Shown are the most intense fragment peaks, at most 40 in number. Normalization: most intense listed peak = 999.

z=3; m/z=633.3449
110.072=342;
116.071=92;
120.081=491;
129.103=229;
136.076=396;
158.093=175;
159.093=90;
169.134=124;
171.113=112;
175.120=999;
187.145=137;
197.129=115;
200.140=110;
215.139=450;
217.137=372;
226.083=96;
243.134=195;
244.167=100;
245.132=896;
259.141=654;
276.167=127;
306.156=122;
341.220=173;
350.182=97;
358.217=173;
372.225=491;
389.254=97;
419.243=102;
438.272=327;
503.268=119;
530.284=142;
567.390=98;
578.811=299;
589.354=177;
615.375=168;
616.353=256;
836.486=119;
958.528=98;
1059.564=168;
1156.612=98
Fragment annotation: y2+ +PK (244.167); y3+ +P (341.220); y3++ (171.113); y4+ +P (438.272); y8+ (836.486); y1-H2O+ (129.103); b2-H2O+ (226.083); H immonium (110.072)
Candidate: ENGIPAHIVMPTISPPPK (prob. 60%)
Neutral mass: 1897.013 Da

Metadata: Source organism: Neurospora crassa. Conditions of this sample: strain: FGSC 2489; genotype: wild type; medium: Vogel's salts, pre-grown on 2% sucrose; treatment: cellobiose; dose: 0.5%; time: 2 minute. Protease for the digest: trypsin. Tandem mass spectra were obtained on Q Exactive.